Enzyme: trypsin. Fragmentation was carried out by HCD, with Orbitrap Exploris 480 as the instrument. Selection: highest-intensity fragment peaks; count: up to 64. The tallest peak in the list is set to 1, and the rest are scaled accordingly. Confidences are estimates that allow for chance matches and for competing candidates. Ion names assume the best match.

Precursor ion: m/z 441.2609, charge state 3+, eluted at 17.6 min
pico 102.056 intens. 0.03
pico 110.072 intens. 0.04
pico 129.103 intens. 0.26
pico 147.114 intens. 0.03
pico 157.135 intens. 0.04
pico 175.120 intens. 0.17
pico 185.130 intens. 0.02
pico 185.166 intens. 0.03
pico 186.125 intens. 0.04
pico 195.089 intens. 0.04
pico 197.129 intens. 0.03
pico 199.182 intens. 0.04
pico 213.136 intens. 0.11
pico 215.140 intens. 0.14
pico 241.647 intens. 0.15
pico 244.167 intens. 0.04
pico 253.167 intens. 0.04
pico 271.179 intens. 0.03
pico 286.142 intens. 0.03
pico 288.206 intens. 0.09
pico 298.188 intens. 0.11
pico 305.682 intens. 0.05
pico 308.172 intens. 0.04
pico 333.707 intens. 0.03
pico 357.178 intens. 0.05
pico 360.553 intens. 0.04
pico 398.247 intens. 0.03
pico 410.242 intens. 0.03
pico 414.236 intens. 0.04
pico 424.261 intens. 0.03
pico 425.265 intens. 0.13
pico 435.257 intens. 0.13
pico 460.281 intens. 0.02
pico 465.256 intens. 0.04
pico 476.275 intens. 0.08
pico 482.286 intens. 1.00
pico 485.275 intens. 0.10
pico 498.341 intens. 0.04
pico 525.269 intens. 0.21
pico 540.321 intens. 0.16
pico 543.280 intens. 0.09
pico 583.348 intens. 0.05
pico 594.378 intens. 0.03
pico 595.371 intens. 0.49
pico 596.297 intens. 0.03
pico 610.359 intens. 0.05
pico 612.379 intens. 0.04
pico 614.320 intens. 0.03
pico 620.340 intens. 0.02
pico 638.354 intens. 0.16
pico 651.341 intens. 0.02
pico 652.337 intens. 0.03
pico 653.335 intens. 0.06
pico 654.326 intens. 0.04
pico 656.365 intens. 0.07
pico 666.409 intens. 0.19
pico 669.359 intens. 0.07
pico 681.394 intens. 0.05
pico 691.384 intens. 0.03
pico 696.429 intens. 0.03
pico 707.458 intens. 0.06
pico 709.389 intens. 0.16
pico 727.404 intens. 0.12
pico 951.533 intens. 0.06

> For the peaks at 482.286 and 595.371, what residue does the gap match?
The observed gap, 113.085, agrees with the residue mass of leucine or isoleucine (L/I), 113.084.

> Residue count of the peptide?
12 residues in total.

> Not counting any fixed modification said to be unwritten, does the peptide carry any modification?
None.

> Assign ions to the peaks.
175.120 (y1), 288.206 (y2), 425.265 (y3), 213.136 (y3++), 482.286 (y4), 241.647 (y4++), 595.371 (y5), 298.188 (y5++), 666.409 (y6), 333.707 (y6++), 476.275 (y9++), 540.321 (y10++), 360.553 (y10+++), 398.247 (y11+++), 543.280 (b5), 656.365 (b6), 727.404 (b7), 271.179 (y2-NH3), 465.256 (y4-NH3), 410.242 (b4-H2O), 525.269 (b5-H2O), 638.354 (b6-H2O), 709.389 (b7-H2O), 102.056 (a1), 215.140 (a2), 435.257 (precursor-H2O+++), 157.135 (internal-IA-CO), 185.130 (internal-IA), 186.125 (internal-KG), 195.089 (internal-GH), 286.142 (internal-GDI), 308.172 (internal-IGH), 357.178 (internal-GDIA), 414.236 (internal-LKGD), 110.072 (imm. H)

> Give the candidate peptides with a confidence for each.
ELKGDIAIGHIR - firm, 99%